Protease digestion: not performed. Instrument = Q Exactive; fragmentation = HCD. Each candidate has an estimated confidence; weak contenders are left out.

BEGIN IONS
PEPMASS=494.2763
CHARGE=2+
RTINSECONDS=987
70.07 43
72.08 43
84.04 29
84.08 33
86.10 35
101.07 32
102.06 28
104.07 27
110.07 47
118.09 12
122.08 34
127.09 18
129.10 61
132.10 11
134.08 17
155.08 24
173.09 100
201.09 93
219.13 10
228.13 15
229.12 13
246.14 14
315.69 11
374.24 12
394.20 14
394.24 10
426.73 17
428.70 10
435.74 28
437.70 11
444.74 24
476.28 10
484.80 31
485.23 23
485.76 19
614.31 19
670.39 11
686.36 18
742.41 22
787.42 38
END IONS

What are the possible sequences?
AEGEKVKQV, 0.99

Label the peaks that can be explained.
118.09 [y1] | 246.14 [y2] | 374.24 [y3] | 394.24 [y7(2+)] | 201.09 [b2] | 614.31 [b6] | 742.41 [b7] | 435.74 [b8(2+)] | 228.13 [y2-18] | 229.12 [y2-17] | 426.73 [b8-18(2+)] | 173.09 [a2] | 72.08 [immonium V] | 84.04 [immonium E-18] | 84.08 [immonium K-17] | 101.07 [immonium Q] | 102.06 [immonium E]

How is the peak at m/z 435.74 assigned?
m/z 435.74, ion b8(2+), the first 8 residues (AEGEKVKQ), charge 2+.

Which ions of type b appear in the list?
b2, b6, b7 and b8.

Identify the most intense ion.
The ion a2 gives the peak at m/z 173.09; it corresponds to the first 2 residues (AE), charge 1+, minus CO.